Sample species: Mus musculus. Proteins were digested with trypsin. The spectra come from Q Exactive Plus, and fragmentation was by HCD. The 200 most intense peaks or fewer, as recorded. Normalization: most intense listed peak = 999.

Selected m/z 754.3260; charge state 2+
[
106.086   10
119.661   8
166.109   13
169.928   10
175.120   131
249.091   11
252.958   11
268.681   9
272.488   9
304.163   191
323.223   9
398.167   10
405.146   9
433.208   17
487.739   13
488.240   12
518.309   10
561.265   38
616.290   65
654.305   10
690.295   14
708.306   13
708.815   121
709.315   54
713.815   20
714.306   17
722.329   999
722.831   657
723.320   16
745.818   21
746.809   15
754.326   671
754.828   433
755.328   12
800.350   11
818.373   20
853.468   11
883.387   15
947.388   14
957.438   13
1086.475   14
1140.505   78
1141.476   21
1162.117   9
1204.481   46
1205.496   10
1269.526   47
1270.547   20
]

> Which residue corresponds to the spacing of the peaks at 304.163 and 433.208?
Delta = 129.045; match: glutamate (E) (residue mass 129.043).

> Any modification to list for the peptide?
Yes; oxidation on M1.

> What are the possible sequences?
- M[Oxidation]EQERQEQEER, 99%

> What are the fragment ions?
175.120 is y1 | 249.091 is a2 | 304.163 is y2 | 405.146 is b3 | 433.208 is y3 | 487.739 is y7++ | 488.240 is y7++ isotope | 561.265 is y4 | 616.290 is y9++ | 690.295 is b5 | 722.329 is precursor-CH4SO++ | 722.831 is precursor-CH4SO++ isotope | 745.818 is precursor-NH3++ | 754.326 is precursor++ | 754.828 is precursor++ isotope | 755.328 is precursor++ 2nd isotope | 800.350 is b6-H2O | 818.373 is y6 | 947.388 is b7 | 957.438 is y7-NH3 | 1086.475 is y8-NH3 | 1140.505 is b9-CH4SO | 1204.481 is b9

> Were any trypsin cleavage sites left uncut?
1, located after R5.